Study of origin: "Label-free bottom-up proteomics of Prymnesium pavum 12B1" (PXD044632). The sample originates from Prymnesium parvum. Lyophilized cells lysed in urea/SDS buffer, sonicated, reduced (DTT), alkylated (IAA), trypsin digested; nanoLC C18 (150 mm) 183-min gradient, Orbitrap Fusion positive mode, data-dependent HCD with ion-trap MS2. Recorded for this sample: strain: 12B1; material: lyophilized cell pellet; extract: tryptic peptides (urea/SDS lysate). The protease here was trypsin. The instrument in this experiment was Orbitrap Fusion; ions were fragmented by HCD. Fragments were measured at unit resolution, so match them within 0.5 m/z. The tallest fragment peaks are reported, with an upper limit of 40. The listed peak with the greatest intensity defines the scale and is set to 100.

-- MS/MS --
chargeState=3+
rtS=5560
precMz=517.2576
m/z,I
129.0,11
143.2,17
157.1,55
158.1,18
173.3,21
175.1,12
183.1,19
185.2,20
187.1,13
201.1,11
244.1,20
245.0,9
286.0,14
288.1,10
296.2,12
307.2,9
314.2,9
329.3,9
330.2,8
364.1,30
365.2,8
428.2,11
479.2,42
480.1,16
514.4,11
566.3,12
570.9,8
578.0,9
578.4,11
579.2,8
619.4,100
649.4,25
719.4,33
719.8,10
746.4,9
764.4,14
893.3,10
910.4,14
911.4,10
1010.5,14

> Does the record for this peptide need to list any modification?
Reportable modification: yes; carbamidomethylation on C14.

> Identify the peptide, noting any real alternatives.
ALADGLVFNAVDGC[+57.0215]K (very high)

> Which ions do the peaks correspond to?
* 157.1 = a2
* 185.2 = b2
* 307.2 = y2
* 364.1 = y3
* 365.2 = y3 13C
* 428.2 = b5
* 479.2 = y4
* 480.1 = y4 13C
* 578.4 = y5
* 649.4 = y6
* 746.4 = y7-NH3
* 910.4 = y8
* 911.4 = y8 13C

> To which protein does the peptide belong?
Nucleoside-diphosphate kinase (AB1Y20_009877, A0AB34K7T1), residues 301 to 315.

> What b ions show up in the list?
b2 and b5.

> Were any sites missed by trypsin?
Zero.

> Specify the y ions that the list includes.
y2, y3, y4, y5, y6 and y8.